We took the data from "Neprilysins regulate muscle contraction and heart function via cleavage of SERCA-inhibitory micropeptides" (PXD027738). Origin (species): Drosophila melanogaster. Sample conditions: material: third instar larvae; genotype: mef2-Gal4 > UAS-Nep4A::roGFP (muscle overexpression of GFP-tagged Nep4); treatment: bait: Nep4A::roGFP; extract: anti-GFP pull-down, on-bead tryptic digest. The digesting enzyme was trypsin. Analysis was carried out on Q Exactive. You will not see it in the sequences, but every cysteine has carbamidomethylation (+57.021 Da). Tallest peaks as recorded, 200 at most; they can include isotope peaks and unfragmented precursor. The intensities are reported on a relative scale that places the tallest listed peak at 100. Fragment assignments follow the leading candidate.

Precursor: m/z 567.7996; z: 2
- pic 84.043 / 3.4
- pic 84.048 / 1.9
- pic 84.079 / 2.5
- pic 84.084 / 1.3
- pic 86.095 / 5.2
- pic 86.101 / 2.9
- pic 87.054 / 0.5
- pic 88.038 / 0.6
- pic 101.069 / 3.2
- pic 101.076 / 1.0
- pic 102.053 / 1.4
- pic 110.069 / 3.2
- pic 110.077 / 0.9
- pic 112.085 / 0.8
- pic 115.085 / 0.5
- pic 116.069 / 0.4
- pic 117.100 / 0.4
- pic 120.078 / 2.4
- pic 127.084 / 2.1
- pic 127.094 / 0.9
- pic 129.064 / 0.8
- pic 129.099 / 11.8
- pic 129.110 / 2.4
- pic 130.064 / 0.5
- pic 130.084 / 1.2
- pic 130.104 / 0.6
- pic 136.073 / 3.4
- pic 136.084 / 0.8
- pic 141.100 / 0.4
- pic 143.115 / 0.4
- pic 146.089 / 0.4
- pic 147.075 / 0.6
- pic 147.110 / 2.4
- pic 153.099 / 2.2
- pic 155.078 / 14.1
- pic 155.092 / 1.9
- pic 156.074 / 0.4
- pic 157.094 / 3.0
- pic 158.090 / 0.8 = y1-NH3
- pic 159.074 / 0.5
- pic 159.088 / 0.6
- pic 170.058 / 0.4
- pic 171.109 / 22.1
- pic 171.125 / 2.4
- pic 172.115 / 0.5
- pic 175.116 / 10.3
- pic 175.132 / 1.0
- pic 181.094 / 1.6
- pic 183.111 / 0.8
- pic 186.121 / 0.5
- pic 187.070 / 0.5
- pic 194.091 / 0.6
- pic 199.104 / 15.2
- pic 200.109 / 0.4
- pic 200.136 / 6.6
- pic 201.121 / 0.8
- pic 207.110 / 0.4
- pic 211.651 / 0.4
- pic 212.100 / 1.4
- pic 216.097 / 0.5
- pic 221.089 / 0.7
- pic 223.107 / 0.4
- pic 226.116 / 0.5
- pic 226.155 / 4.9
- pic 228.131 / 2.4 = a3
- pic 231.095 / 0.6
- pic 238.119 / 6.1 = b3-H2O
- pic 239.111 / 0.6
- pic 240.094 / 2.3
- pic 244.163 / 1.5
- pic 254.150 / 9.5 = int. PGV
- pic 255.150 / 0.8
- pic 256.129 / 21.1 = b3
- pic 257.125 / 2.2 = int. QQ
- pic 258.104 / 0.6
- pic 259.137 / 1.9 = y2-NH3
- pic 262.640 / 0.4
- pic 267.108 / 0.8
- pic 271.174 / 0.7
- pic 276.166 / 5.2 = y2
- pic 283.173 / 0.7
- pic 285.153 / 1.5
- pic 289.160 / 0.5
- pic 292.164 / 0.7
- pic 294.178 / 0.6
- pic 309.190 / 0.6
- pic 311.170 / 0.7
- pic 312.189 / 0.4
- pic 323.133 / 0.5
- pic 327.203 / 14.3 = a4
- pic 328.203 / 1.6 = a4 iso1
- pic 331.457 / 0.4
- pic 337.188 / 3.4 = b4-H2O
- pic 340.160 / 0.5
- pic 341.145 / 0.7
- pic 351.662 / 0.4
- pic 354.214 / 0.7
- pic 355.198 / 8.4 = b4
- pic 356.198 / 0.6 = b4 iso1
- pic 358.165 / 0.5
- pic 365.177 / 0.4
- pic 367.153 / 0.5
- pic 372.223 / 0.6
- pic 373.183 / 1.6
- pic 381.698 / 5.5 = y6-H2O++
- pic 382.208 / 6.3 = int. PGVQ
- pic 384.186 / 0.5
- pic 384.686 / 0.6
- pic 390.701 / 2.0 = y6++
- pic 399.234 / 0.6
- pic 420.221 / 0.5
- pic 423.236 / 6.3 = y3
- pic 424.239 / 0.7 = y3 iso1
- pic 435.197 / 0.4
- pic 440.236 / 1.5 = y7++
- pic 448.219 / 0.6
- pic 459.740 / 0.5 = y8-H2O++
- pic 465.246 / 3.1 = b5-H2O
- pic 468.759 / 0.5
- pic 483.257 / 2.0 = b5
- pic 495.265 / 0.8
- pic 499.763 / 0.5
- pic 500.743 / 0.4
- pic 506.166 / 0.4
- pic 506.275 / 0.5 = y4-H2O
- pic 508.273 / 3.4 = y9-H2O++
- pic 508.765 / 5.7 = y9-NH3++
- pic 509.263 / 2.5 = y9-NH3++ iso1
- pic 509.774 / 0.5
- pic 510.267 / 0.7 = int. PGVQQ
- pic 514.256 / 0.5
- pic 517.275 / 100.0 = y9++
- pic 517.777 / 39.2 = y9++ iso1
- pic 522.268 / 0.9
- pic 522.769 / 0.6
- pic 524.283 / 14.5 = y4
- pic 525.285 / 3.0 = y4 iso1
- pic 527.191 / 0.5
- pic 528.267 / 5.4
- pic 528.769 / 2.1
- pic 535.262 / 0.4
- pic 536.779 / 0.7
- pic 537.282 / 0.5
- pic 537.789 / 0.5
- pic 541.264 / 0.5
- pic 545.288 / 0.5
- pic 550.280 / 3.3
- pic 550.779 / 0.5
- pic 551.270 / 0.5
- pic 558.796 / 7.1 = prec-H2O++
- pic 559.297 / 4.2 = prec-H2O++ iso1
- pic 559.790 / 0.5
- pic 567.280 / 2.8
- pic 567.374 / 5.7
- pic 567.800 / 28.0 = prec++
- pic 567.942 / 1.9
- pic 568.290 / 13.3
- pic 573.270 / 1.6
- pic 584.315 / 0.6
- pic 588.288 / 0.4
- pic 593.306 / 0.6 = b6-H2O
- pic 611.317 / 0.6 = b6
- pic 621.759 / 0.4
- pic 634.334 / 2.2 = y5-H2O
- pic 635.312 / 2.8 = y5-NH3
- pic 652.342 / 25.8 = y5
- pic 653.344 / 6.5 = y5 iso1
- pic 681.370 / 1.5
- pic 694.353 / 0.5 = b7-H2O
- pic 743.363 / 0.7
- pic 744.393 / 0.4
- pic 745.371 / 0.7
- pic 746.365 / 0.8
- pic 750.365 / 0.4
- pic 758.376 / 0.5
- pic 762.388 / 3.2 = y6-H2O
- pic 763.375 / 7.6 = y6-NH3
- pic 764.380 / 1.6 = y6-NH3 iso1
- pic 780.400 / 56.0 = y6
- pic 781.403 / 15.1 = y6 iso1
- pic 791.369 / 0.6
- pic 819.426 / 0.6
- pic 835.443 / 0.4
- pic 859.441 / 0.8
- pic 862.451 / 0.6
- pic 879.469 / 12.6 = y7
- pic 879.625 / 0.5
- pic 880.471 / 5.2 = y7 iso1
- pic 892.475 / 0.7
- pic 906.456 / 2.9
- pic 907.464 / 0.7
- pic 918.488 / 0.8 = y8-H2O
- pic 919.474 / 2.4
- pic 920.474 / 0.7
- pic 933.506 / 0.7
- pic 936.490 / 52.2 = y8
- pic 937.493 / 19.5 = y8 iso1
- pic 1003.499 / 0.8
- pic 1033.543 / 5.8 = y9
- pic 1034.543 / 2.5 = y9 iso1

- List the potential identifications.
  TPGVQQTFTR, probability 0.99

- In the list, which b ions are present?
  b3, b4, b5 and b6.